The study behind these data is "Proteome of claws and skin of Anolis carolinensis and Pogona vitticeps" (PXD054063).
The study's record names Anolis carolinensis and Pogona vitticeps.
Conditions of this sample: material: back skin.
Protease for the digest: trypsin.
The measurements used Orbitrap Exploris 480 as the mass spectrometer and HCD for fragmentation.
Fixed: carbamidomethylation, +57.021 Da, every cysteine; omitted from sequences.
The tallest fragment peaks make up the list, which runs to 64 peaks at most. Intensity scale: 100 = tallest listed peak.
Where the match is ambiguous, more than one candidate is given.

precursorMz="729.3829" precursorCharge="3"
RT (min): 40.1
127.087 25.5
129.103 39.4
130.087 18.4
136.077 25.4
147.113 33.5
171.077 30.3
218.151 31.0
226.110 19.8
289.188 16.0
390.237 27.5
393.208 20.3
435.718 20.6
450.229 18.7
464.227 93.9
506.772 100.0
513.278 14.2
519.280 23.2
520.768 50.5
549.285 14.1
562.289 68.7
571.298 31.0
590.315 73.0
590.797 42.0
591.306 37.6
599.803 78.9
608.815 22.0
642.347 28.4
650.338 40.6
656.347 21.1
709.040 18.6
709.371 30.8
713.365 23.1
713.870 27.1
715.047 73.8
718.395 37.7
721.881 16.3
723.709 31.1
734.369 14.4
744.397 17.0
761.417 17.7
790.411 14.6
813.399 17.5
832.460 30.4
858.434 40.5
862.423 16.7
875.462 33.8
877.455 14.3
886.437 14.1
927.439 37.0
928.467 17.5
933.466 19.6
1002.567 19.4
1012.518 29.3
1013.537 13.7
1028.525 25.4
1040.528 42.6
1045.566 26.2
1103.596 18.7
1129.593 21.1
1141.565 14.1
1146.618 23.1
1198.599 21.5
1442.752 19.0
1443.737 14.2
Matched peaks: y1 (147.113), y2 (218.151), y3 (289.188), y4 (390.237), y5 (519.280), y6 (590.315), y7 (761.417), y8 (875.462), y10 (1045.566), y11 (1146.618), b4 (513.278), b5 (650.338), b6 (813.399), b7^2 (435.718), b8 (927.439), b8^2 (464.227), b9 (1040.528), b9^2 (520.768), b10 (1141.565), b10^2 (571.298), b11 (1198.599), b11^2 (599.803), b12^2 (656.347), b13^2 (713.365), y1-H2O (129.103), y1-NH3 (130.087), y7-NH3 (744.397), y8-NH3 (858.434), y10-NH3 (1028.525), y11-NH3 (1129.593), b10-H2O^2 (562.289), b11-H2O^2 (590.797), b14-NH3^2 (790.411), precursor-NH3^3 (723.709), immonium Y (136.077), b13^2 M+1 (713.870)
What it could be:
1) LNERHYGGLTGLNK[+43.0058]AETAAK, highly likely
Modified residues: carbamylation on K14
Elemental formula: C93H152N30O31
Explained intensity: 62%
Bond coverage: 16 of 19
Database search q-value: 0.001
Precursor neutral mass: 2185.127 Da
Order not fixed by the main ion series: L1-R4